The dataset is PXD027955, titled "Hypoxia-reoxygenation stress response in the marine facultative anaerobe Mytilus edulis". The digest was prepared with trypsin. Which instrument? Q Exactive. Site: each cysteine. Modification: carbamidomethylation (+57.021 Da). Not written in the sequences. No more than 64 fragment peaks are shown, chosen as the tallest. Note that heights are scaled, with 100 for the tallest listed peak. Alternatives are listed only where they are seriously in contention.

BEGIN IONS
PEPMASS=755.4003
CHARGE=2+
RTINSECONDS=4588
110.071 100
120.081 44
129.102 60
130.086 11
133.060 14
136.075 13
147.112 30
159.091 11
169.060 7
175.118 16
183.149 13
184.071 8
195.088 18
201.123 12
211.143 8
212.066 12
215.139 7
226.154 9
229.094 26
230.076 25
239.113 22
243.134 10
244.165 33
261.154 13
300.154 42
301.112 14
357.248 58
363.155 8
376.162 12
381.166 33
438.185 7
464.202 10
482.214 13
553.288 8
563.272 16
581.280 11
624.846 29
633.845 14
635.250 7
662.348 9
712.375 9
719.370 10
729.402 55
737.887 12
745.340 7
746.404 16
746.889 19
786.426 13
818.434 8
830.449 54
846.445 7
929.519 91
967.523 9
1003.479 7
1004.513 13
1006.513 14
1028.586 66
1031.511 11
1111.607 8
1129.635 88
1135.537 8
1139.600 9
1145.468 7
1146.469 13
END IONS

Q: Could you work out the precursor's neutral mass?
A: The neutral mass is 1508.786 Da, from (m/z − 1.00728) × 2.

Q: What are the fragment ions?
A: y1 at 175.118; y6 at 729.402; y7 at 830.449; y8 at 929.519; y9 at 1028.586; y10 at 1129.635; y11^2 at 633.845; b3 at 381.166; b4 at 482.214; b5 at 581.280; y6-17 at 712.375; y11-18^2 at 624.846; b3-18 at 363.155; b4-18 at 464.202; b5-18 at 563.272; a5 at 553.288; prec-17^2 at 746.889; int(GH) at 195.088; int(TV) at 201.123; int(HT) at 239.113; imm H at 110.071; imm W at 159.091

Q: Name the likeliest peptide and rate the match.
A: {"WGHTVVTPGIWTR": "99%"}

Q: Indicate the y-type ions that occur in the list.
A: y1, y6, y7, y8, y9, y10 and y11.

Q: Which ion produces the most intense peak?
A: The ion imm H accounts for m/z 110.071: the immonium ion of histidine.

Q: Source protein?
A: NAD(P)H oxidase (H2O2-forming) (MEDL_7909, A0A8S3QDP3), residues 354 to 366.

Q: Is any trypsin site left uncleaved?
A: No, none.